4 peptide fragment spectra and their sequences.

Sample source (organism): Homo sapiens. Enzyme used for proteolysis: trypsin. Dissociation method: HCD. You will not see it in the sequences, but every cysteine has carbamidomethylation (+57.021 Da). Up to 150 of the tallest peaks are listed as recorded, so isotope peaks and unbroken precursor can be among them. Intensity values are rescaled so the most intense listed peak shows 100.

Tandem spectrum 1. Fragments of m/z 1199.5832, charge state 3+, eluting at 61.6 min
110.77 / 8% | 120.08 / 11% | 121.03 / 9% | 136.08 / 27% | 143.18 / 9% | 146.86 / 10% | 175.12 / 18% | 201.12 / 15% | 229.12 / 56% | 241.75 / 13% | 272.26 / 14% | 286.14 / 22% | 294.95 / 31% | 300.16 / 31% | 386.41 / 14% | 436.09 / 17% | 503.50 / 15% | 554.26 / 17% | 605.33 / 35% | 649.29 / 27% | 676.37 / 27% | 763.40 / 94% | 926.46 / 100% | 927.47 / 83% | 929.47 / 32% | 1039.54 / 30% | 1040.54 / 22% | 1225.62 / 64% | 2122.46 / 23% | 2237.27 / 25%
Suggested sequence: IDAVYEAPQEEKAVFFAGNEYWIYSASTLER (strong, 90%)
Explained intensity: 65%
From protein: 72 kDa type IV collagenase (MMP2, P08253)
Position in protein: 520-550
Observed mass: 3595.728 Da
Labelled peaks: {"120.08": "immonium F", "136.08": "immonium Y", "175.12": "y1", "201.12": "a2", "229.12": "b2", "286.14": "int(DAV)", "300.16": "b3", "605.33": "y5", "676.37": "y6", "763.40": "y7", "926.46": "y8", "927.47": "y8 iso1", "1225.62": "y10"}

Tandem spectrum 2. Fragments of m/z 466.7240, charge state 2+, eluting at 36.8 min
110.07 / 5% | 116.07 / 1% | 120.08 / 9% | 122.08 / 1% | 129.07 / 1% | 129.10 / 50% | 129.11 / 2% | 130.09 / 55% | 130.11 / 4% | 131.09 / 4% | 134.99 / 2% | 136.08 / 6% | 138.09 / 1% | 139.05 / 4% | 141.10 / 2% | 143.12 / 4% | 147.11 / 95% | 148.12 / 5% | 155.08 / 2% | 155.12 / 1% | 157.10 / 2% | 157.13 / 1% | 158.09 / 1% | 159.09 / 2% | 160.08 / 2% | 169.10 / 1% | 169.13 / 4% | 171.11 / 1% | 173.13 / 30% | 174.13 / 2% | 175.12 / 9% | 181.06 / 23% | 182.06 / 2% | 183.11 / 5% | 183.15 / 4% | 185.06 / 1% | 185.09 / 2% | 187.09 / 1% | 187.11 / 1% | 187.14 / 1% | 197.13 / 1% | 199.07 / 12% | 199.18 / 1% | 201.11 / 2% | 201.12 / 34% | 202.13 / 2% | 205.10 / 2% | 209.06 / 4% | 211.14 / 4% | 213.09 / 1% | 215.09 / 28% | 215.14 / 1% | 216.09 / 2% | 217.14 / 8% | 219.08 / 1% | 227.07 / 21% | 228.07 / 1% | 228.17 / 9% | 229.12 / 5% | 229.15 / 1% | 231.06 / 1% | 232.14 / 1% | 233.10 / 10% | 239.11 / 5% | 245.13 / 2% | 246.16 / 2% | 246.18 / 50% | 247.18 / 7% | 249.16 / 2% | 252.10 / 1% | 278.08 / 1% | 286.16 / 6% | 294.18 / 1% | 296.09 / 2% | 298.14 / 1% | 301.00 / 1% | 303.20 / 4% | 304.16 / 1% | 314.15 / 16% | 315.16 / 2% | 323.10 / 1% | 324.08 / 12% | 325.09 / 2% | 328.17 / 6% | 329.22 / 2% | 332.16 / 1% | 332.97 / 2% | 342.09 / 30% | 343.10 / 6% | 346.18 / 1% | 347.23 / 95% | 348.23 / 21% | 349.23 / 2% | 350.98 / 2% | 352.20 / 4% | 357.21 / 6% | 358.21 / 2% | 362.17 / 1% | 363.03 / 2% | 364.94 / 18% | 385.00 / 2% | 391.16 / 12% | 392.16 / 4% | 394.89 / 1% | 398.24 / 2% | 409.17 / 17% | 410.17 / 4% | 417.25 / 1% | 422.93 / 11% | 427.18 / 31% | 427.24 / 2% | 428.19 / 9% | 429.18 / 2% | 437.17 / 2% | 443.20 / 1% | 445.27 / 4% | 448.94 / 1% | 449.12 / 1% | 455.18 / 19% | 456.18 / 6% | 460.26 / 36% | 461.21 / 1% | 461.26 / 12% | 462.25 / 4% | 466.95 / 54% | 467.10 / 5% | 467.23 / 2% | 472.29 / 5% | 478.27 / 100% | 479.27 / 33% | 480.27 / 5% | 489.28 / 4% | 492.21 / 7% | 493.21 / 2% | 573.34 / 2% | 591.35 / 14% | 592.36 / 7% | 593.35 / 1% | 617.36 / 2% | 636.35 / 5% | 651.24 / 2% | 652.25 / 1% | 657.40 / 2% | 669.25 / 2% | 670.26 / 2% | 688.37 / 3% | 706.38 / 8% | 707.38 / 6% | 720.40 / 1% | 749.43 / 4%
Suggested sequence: [-17.0265]-QDDLMTVK (very strong, 99%)
Explained intensity: 73%
From protein: Calcium uptake protein 2, mitochondrial (MICU2, Q8IYU8)
Position in protein: 207-214
Observed mass: 931.433 Da
Labelled peaks: {"129.10": "y1-H2O", "130.09": "y1-NH3", "130.11": "y1-H2O iso1", "131.09": "y1-NH3 iso1", "147.11": "y1", "148.12": "y1 iso1", "173.13": "int(TV-CO)", "174.13": "int(TV-CO) iso1", "183.11": "int(TV-H2O)", "199.07": "a2", "201.12": "int(TV)", "202.13": "int(TV) iso1", "205.10": "int(MT-CO)", "209.06": "b2-H2O", "215.09": "int(MT-H2O)", "216.09": "int(MT-H2O) iso1", "217.14": "int(LM-CO)", "227.07": "b2", "228.07": "b2 iso1", "228.17": "y2-H2O", "229.12": "int(DL)", "229.15": "y2-NH3", "231.06": "int(DD)", "233.10": "int(MT)", "245.13": "int(LM)", "246.18": "y2", "247.18": "y2 iso1", "314.15": "int(MTV-H2O)", "315.16": "int(MTV-H2O) iso1", "324.08": "b3-H2O", "325.09": "b3-H2O iso1", "328.17": "int(LMT-H2O)", "329.22": "y3-H2O", "332.16": "int(MTV)", "342.09": "b3", "343.10": "b3 iso1", "346.18": "int(LMT)", "347.23": "y3", "348.23": "y3 iso1", "427.18": "a4", "428.19": "a4 iso1", "437.17": "b4-H2O", "455.18": "b4", "456.18": "b4 iso1", "460.26": "y4-H2O", "461.21": "int(DLMT)", "461.26": "y4-H2O iso1", "478.27": "y4", "479.27": "y4 iso1", "573.34": "y5-H2O", "591.35": "y5", "592.36": "y5 iso1", "669.25": "b6-H2O", "688.37": "y6-H2O", "706.38": "y6", "707.38": "y6 iso1"}

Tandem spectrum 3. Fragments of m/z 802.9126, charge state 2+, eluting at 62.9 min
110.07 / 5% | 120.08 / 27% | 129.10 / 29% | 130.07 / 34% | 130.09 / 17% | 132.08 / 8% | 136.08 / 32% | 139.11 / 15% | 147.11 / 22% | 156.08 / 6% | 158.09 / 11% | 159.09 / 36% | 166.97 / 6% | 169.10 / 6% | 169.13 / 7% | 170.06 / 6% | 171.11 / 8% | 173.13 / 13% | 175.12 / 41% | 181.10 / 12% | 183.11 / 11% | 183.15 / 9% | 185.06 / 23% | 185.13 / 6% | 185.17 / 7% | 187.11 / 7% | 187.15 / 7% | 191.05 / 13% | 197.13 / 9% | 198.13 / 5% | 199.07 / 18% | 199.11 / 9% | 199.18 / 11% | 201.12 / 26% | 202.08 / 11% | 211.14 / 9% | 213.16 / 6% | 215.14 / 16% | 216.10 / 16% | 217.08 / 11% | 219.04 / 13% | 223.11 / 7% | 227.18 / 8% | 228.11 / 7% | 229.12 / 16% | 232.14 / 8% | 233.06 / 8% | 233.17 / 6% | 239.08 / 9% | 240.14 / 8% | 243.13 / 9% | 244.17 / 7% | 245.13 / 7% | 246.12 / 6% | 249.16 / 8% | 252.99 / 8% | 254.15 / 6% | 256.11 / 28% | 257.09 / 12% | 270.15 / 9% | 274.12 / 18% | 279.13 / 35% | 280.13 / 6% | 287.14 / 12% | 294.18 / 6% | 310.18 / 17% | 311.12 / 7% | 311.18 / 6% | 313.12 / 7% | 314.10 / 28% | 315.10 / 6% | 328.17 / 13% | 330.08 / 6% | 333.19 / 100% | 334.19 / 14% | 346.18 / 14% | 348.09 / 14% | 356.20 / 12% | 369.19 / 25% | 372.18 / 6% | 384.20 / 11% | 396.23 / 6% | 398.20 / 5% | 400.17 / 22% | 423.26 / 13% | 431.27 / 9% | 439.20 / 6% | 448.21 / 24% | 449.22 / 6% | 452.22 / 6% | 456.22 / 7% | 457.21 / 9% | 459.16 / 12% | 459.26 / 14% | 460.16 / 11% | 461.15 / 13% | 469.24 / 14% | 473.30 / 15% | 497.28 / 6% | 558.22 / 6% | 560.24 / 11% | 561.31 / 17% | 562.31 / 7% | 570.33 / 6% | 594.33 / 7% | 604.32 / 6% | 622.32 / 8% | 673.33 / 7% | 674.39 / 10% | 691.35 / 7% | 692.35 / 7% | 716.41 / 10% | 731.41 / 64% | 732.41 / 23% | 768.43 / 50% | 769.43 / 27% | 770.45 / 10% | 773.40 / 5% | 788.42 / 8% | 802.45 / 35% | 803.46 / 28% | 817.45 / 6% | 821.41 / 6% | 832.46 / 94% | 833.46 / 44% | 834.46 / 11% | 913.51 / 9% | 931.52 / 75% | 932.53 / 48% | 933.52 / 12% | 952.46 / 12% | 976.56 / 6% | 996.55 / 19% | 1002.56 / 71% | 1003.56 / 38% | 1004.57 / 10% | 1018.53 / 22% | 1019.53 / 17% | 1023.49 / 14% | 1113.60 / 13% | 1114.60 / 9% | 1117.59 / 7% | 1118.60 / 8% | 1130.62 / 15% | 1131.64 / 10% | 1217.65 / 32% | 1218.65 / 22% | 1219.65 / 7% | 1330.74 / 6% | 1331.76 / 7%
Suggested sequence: WSLSQAVTGLIDTGR via the M+1 peak (strong, 90%)
Explained intensity: 41%
From protein: Superkiller complex protein 3 (SKIC3, Q6PGP7)
Position in protein: 1327-1341
Observed mass: 1603.811 Da (M+1 peak)
Labelled peaks: {"158.09": "y1-NH3", "159.09": "immonium W", "175.12": "y1", "232.14": "y2", "246.12": "a2", "256.11": "b2-H2O", "274.12": "b2", "287.14": "int(SQA)", "333.19": "y3", "334.19": "y3 iso1", "369.19": "b3-H2O", "448.21": "y4", "449.22": "y4 iso1", "456.22": "b4-H2O", "561.31": "y5", "562.31": "y5 iso1", "673.33": "b6", "731.41": "y7", "732.41": "y7 iso1", "832.46": "y8", "833.46": "y8 iso1", "834.46": "y8 iso2", "913.51": "y9-H2O", "931.52": "y9", "932.53": "y9 iso1", "1002.56": "y10", "1003.56": "y10 iso1", "1004.57": "y10 iso2", "1113.60": "y11-NH3", "1114.60": "y11-NH3 iso1", "1130.62": "y11", "1217.65": "y12", "1218.65": "y12 iso1", "1219.65": "y12 iso2", "1330.74": "y13"}

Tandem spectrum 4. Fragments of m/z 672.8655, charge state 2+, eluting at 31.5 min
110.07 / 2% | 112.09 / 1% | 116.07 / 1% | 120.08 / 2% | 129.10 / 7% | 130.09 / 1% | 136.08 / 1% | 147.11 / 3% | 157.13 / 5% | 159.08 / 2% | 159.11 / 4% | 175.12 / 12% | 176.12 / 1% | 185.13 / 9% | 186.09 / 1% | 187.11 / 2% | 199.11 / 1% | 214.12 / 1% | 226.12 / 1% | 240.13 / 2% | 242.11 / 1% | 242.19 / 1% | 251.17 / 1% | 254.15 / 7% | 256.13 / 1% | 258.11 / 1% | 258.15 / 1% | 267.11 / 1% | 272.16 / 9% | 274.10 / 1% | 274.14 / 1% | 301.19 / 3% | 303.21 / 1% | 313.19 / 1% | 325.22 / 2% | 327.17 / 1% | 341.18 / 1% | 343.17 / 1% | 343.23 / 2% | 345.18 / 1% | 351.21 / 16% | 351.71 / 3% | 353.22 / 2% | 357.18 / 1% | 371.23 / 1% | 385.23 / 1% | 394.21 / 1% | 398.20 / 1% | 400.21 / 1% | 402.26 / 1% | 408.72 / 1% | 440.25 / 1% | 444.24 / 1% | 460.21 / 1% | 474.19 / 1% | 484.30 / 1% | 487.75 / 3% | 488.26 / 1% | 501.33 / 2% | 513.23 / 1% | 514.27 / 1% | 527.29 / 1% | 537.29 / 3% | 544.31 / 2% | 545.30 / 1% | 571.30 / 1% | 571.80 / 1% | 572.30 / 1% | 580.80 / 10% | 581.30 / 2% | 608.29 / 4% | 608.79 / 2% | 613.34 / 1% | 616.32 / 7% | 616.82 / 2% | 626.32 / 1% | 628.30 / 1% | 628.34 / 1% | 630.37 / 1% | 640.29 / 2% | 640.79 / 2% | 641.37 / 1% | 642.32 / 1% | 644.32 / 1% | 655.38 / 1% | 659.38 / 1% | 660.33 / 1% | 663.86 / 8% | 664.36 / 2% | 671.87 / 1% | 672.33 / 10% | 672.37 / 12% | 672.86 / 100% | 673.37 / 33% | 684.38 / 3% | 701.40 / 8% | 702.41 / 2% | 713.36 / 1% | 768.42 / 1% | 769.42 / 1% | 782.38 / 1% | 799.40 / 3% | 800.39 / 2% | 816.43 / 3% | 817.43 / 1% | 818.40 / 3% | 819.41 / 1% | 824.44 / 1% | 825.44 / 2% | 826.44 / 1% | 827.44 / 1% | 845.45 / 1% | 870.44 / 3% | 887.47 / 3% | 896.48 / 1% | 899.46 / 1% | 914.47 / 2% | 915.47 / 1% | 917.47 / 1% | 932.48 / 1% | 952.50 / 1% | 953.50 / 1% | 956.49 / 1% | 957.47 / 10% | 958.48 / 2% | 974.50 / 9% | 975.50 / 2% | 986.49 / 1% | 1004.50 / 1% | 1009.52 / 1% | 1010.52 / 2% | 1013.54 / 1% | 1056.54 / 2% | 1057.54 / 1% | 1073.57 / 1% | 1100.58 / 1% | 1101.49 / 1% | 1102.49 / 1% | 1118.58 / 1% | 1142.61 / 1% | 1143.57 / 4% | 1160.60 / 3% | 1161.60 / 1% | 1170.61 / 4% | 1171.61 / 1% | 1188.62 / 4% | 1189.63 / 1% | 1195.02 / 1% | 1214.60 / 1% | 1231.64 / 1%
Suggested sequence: LASVSADAEVARR (very strong, 99%)
Explained intensity: 73%
From protein: Microtubule-associated protein 2 (MAP2, P11137)
Position in protein: 819-831
Observed mass: 1343.716 Da
Labelled peaks: {"112.09": "immonium R-NH3", "157.13": "a2", "159.08": "int(AS)", "159.11": "int(SV-CO)", "175.12": "y1", "176.12": "y1 iso1", "185.13": "b2", "187.11": "int(SV)", "240.13": "int(ASV-H2O)", "254.15": "b3-H2O", "256.13": "int(SVS-H2O)", "258.11": "int(ADA)", "258.15": "int(ASV)", "272.16": "b3", "274.10": "int(SAD)", "274.14": "int(SVS)", "343.23": "a4", "345.18": "int(ASVS)", "351.21": "y6++", "351.71": "y6++ iso1", "353.22": "b4-H2O", "371.23": "b4", "385.23": "y3-NH3", "400.21": "y7-NH3++", "402.26": "y3", "408.72": "y7++", "440.25": "b5-H2O", "444.24": "y8++", "484.30": "y4-NH3", "487.75": "y9++", "488.26": "y9++ iso1", "501.33": "y4", "537.29": "y10++", "580.80": "y11++", "581.30": "y11++ iso1", "613.34": "y5-NH3", "616.32": "y12++", "616.82": "y12++ iso1", "626.32": "b7-H2O", "630.37": "y5", "644.32": "b7", "663.86": "p-H2O++", "664.36": "p-H2O++ iso1", "672.86": "p++", "673.37": "p++ iso1", "684.38": "y6-NH3", "701.40": "y6", "702.41": "y6 iso1", "799.40": "y7-NH3", "816.43": "y7", "817.43": "y7 iso1", "870.44": "y8-NH3", "887.47": "y8", "956.49": "y9-H2O", "957.47": "y9-NH3", "958.48": "y9-NH3 iso1", "974.50": "y9", "975.50": "y9 iso1", "1056.54": "y10-NH3", "1057.54": "y10-NH3 iso1", "1073.57": "y10", "1143.57": "y11-NH3", "1160.60": "y11", "1161.60": "y11 iso1", "1170.61": "b12", "1171.61": "b12 iso1", "1214.60": "y12-NH3", "1231.64": "y12"}